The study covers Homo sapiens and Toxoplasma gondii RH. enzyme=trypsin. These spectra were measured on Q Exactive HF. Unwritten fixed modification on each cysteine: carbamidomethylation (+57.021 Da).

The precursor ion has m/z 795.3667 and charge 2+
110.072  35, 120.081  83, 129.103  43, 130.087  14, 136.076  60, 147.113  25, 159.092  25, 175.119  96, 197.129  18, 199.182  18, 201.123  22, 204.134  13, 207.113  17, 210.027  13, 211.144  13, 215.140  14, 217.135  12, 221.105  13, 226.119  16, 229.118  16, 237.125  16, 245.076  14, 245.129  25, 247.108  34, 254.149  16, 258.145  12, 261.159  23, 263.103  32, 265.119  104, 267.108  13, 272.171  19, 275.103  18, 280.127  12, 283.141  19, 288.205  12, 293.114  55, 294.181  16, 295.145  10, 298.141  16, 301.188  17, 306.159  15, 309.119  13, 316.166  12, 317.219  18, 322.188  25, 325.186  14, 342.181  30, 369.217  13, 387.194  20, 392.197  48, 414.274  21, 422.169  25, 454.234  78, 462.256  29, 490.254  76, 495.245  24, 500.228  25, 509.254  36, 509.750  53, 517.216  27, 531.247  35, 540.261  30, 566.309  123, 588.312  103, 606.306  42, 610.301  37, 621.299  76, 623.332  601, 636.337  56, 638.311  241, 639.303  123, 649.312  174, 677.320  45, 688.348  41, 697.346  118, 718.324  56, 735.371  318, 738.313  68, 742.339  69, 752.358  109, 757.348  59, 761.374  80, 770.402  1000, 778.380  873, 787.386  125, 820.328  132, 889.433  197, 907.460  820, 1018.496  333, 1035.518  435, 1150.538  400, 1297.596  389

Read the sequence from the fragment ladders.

The precursor at m/z 795.3667 with charge 2+ has a neutral mass of 1588.719 Da.

The y series goes from the C-terminus, and its starting value is water plus a proton (19.018):
y1 175.119: +156.101 = R
y2 322.188: +147.069 = F
y4 566.309: +244.121 = possibly F + P, or L/I + M
y5 623.332: +57.023 = G
y6 770.402: +147.070 = F
y7 907.460: +137.058 = H
y8 1035.518: +128.058 = Q
y9 1150.538: +115.020 = D
Mass difference, last y ion to MH+: 439.19 = a gap of unknown composition

From a start of one proton (1.007), the b ions read from the N-terminal end:
b2 293.114: +292.107 = possibly E + Y
b? 820.328: +527.214 = a gap of unknown composition

Given the precursor mass, the b ion at 293.114 and the y ion at 1150.538 break bonds that are 147.08 apart: F

That gives [292.107]FDQHFG[244.121]FR; these steps do not settle the rest.

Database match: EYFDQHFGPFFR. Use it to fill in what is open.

292.107 = EY (calculated 292.106)
244.121 = PF (calculated 244.121)
Total: 1588.710 Da calculated, 1588.719 Da from the precursor.

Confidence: very high
Ions assigned:
  175.119 y1
  322.188 y2
  566.309 y4
  623.332 y5
  770.402 y6
  907.460 y7
  454.234 y7^2
  1035.518 y8
  1150.538 y9
  649.312 y10^2
  293.114 b2
  820.328 b6
  606.306 y5-17
  1018.496 y8-17
  509.750 y8-17^2
  275.103 b2-18
  422.169 b3-18
  265.119 a2
  217.135 int(PF-28)
  245.129 int(PF)
  263.103 int(FD)
  295.145 int(FF)
  392.197 int(PFF)
  110.072 imm. H
  120.081 imm. F
  136.076 imm. Y